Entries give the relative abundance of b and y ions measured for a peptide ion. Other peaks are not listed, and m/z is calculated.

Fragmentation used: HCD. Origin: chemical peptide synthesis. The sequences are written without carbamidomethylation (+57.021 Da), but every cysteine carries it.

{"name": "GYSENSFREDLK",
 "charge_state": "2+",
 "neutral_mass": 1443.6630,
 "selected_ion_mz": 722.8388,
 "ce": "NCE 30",
 "data": [[147.113,31.1,"y1"],[221.092,15.6,"b2"],[260.197,69.2,"y2"],[308.124,8.9,"b3"],[375.224,3.9,"y3"],[504.266,1.7,"y4"],[504.759,5.8,"y8^2+"],[569.280,4.8,"y9^2+"],[593.244,1.4,"b10^2+"],[612.796,33.3,"y10^2+"],[660.367,4.5,"y5"],[694.328,7.4,"y11^2+"],[807.436,7.7,"y6"],[894.468,14.6,"y7"],[941.411,2.1,"b8"],[1008.511,21.5,"y8"],[1070.454,2.9,"b9"],[1137.553,9.8,"y9"],[1185.481,100.0,"b10"],[1224.585,24.3,"y10"],[1298.565,17.2,"b11"]]}

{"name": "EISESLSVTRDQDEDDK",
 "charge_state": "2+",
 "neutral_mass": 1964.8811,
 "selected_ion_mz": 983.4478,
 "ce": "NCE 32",
 "data": [[147.113,31.0,"y1"],[243.134,17.0,"b2"],[262.140,100.0,"y2"],[330.166,9.1,"b3"],[377.167,26.5,"y3"],[459.209,8.3,"b4"],[506.209,50.2,"y4"],[546.241,13.0,"b5"],[621.236,13.9,"y5"],[659.325,2.4,"b6"],[710.831,7.2,"y12^2+"],[749.295,27.1,"y6"],[754.347,36.3,"y13^2+"],[818.868,16.5,"y14^2+"],[862.384,90.5,"y15^2+"],[864.322,13.9,"y7"],[910.395,3.7,"b16^2+"],[918.927,19.6,"y16^2+"],[1020.423,10.4,"y8"],[1102.574,13.3,"b10"],[1121.471,25.5,"y9"],[1217.601,26.8,"b11"],[1220.539,12.7,"y10"],[1307.571,44.8,"y11"],[1345.659,7.2,"b12"],[1420.655,13.9,"y12"],[1460.686,24.9,"b13"],[1507.687,13.6,"y13"],[1589.729,7.1,"b14"],[1704.756,13.0,"b15"],[1723.762,6.5,"y15"],[1819.783,3.1,"b16"]]}

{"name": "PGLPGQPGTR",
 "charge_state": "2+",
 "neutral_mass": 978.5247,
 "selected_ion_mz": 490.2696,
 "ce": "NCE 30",
 "data": [[155.081,47.6,"b2"],[175.119,1.2,"y1"],[268.166,22.3,"b3"],[276.167,0.1,"y2"],[333.188,0.4,"y3"],[356.690,19.2,"y7^2+"],[365.218,1.4,"b4"],[413.233,4.7,"y8^2+"],[422.240,0.2,"b5"],[430.241,11.9,"y4"],[550.298,1.2,"b6"],[558.299,1.5,"y5"],[615.321,8.1,"y6"],[712.374,100.0,"y7"],[825.458,3.2,"y8"],[882.479,10.7,"y9"]]}